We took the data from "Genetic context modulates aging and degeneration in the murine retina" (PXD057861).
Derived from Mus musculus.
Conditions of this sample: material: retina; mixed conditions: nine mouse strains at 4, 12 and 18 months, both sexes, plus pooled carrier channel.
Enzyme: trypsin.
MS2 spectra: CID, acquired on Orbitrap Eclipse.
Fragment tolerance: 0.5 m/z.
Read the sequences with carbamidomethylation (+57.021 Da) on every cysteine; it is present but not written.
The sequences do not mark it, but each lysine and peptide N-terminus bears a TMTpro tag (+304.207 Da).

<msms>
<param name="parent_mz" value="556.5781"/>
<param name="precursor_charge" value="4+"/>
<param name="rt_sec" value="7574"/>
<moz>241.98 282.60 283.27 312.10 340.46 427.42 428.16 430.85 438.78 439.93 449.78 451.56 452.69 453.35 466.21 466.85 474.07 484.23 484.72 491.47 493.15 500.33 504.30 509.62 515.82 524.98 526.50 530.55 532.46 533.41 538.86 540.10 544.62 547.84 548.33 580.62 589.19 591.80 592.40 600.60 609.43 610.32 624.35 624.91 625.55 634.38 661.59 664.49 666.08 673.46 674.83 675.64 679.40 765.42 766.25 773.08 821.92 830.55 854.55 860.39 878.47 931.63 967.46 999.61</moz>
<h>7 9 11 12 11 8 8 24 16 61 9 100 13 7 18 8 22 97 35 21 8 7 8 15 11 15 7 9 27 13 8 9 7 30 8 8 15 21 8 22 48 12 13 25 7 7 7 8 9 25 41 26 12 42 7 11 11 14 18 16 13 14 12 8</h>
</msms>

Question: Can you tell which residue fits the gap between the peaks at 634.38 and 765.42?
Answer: Observed 131.04, residue mass 131.04, matched to methionine (M).

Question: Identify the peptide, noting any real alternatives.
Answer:
1) ISEMIQGLATPVDLK | 99%

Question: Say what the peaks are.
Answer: 340.46 [y3²⁺], 439.93 [b5²⁺], 451.56 [y1], 452.69 [y1 iso1], 532.46 [b7²⁺], 589.19 [b8²⁺], 609.43 [y9²⁺], 624.35 [b9²⁺], 634.38 [b3], 666.08 [b10-H2O²⁺], 673.46 [y10²⁺], 674.83 [b10²⁺], 679.40 [y3], 765.42 [b4], 766.25 [b4 iso1], 773.08 [b12²⁺], 830.55 [b13²⁺], 860.39 [b5-H2O or y13²⁺], 878.47 [b5]

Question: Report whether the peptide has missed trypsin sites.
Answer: No.

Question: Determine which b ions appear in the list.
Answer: b3, b4, b5, b7, b8, b9, b10, b12 and b13.

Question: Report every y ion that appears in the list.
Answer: y1, y3, y9 and y10.